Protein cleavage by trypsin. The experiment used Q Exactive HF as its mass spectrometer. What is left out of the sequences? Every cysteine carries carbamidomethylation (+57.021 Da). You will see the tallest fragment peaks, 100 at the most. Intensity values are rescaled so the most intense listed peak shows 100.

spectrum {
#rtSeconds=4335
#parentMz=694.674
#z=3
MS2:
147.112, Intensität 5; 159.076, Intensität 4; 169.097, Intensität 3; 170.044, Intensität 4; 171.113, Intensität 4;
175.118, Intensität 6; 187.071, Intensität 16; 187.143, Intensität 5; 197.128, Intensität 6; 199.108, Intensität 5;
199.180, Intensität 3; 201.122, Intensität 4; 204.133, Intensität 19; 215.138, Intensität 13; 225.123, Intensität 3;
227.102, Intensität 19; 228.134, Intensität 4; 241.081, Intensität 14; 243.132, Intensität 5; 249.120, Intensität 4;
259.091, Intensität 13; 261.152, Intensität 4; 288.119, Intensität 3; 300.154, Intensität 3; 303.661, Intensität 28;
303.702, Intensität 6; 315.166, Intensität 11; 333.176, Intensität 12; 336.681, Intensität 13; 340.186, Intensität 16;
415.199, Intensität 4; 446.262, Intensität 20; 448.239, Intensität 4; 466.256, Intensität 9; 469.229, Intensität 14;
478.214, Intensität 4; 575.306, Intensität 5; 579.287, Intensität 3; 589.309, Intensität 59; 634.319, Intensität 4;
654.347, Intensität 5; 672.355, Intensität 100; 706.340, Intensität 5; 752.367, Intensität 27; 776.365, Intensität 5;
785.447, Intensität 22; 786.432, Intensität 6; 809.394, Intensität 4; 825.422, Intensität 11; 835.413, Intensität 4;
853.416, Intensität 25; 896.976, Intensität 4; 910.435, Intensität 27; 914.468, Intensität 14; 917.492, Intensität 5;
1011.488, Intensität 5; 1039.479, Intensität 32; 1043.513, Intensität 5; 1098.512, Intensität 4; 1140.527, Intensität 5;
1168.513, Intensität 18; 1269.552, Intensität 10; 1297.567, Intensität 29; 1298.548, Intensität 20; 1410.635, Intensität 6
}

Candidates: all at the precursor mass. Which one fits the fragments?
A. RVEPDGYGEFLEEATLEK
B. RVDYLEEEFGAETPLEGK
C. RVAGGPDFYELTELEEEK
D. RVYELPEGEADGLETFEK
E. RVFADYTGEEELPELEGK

E (RVFADYTGEEELPELEGK).

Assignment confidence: firm
Explained peaks: y1 147.112, int. TG 159.076, int. AD 187.071, int. PE-CO 199.108, y2 204.133, int. EL-CO 215.138, int. EL-H2O 225.123, int. PE 227.102, int. EE-H2O 241.081, int. EL 243.132, int. EE 259.091, int. TGE 288.119, int. LEG 300.154, y3-H2O 315.166, y3 333.176, y6++ 336.681, int. ELP 340.186, y4 446.262, int. EELP 469.229, y5 575.306, b5 589.309, y6-H2O 654.347, y6 672.355, b6 752.367, y7 785.447, a7 825.422, b7-H2O 835.413, b7 853.416, b8 910.435, y8 914.468, a9 1011.488, b9 1039.479, y9 1043.513, a10 1140.527, b10 1168.513, b11 1297.567, b12 1410.635